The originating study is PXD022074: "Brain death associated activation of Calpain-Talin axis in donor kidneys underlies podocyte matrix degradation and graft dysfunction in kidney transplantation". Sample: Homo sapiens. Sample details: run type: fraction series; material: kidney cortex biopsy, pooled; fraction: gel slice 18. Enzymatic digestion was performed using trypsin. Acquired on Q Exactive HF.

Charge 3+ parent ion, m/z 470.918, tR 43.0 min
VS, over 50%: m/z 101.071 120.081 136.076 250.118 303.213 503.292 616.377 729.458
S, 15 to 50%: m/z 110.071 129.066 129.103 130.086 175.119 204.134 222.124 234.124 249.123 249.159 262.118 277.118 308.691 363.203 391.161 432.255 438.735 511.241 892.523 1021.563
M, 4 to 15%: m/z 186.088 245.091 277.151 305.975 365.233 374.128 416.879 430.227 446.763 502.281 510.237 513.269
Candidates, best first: {"GANFEYIIAEKR": "confident, 99%"}
Modified residues: none; Calculated monoisotopic mass: 1409.7303 Da; Bonds covered: 9 of 11; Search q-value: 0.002; Protein: Enoyl-CoA hydratase, mitochondrial (ECHS1, P30084); Observed mass: 1409.732 Da; Cleavage: one end was not made by the enzyme
Ion assignments:
* 101.07 = a2+
* 120.08 = Imm-F
* 129.07 = b2+
* 136.08 = Imm-Y
* 175.12 = y1+
* 186.09 = internal AN
* 234.12 = internal NF-CO
* 249.12 = internal FE-CO
* 262.12 = internal NF
* 277.12 = internal FE
* 303.21 = y2+
* 308.69 = y5++
* 365.23 = y6++
* 391.16 = internal NFE
* 432.26 = y3+
* 446.76 = y7++
* 502.28 = y8-H2O++
* 503.29 = y4+
* 616.38 = y5+
* 729.46 = y6+
* 892.52 = y7+
* 1021.56 = y8+